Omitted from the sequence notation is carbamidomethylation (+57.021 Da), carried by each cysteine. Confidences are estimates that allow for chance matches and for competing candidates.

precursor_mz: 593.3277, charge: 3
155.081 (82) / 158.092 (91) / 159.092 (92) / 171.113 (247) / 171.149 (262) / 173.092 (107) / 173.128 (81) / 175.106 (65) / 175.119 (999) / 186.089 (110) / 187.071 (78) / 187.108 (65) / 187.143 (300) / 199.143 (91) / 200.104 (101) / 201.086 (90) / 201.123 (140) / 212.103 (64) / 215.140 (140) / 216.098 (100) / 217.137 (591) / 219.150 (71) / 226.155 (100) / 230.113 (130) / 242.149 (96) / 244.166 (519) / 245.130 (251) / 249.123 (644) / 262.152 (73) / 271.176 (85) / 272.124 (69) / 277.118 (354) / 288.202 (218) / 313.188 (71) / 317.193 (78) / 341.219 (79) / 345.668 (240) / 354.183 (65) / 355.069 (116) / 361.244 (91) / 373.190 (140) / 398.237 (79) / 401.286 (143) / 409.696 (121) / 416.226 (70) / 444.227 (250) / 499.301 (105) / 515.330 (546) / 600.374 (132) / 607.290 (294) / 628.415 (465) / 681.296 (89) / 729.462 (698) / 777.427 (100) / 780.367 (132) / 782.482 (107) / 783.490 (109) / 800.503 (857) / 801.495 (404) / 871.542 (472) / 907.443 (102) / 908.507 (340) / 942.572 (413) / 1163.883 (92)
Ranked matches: {"MLQAYTQAAATLNLLR": "99%"}
Modifications: none | Chemical formula: C78H132N22O23S | Calculated mass: 1776.9556 Da | Precursor error: +3.2 ppm | Intensity explained: 59% | Bonds covered: 13 of 15 | Organism: Ruegeria pomeroyi | Precursor neutral mass: 1776.961 Da | Order not shown by the fragments: M1-L2, T6-Q7
Assigned peaks: 155.081 = internal-AT-H2O, 158.092 = y1-NH3, 173.092 = internal-AT, 175.119 = y1, 187.143 = internal-TL-CO, 200.104 = internal-QA, 212.103 = internal-TQ-H2O, 215.140 = internal-TL, 217.137 = a2, 230.113 = internal-TQ, 242.149 = internal-LQ, 245.130 = b2, 271.176 = y2-NH3, 288.202 = y2, 313.188 = internal-LQA, 341.219 = internal-LNL, 373.190 = b3, 401.286 = y3, 444.227 = b4, 515.330 = y4, 607.290 = b5, 628.415 = y5, 729.462 = y6, 782.482 = y7-H2O, 783.490 = y7-H2O M+1, 800.503 = y7, 871.542 = y8, 907.443 = b8, 942.572 = y9

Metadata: The study covers Alteromonas macleodii and Ruegeria pomeroyi DSS-3. Recorded for this sample: strain: DSS-3; material: cells; medium: acetate. The protein sample was treated with trypsin for digestion. The mass spectrometer was Orbitrap Fusion.